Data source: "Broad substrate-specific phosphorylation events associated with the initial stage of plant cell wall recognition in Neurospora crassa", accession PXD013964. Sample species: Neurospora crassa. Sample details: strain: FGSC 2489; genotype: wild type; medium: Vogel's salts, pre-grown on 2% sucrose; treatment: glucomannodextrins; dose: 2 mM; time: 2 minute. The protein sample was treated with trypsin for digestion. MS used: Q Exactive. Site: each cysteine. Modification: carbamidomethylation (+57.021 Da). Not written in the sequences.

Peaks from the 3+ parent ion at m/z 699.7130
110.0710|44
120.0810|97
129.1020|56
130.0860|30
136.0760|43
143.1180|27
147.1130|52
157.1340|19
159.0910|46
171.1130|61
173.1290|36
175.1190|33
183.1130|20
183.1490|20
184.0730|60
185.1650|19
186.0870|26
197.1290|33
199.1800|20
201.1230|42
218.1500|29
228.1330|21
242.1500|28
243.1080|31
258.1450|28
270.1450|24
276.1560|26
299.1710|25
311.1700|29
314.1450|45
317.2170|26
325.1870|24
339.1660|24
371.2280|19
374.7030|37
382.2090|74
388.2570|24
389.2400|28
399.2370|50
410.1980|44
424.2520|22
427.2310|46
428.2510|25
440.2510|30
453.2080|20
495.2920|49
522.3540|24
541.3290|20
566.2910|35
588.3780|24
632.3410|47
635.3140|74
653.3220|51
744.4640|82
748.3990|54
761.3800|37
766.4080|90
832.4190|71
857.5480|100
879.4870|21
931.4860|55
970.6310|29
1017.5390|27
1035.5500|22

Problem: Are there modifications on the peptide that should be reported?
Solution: No, nothing to report.

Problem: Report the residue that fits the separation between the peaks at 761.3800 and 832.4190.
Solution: Between the peaks lies a gap of 71.0390, matching alanine (A), for which the residue mass is 71.0371.

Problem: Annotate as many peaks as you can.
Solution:
| m/z | ion |
|---|---|
| 147.1130 | y(1) +K |
| 276.1560 | y(2) +E |
| 389.2400 | y(3) +L |
| 632.3410 | y(5) +GW |
| 761.3800 | y(6) +E |
| 832.4190 | y(7) +A |
| 931.4860 | y(8) +V |
| 453.2080 | b(4) |
| 566.2910 | b(5) +L |
| 653.3220 | b(6) +S |
| 766.4080 | b(7) +L |
| 879.4870 | b(8) +L |
| 440.2510 | b(8)++ |
| 129.1020 | y(1)-H2O |
| 130.0860 | y(1)-NH3 |
| 258.1450 | y(2)-H2O |
| 371.2280 | y(3)-H2O |
| 635.3140 | b(6)-H2O |
| 748.3990 | b(7)-H2O |
| 374.7030 | b(7)-H2O++ |
| 1035.5500 | b(10)-H2O |
| 110.0710 | imm. H |
| 159.0910 | imm. W |

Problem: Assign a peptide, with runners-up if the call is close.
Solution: HSEVLSLLSSLVAEGWLEK 0.99

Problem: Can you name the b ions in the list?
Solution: b4, b5, b6, b7 and b8.

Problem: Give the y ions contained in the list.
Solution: y1, y2, y3, y5, y6, y7 and y8.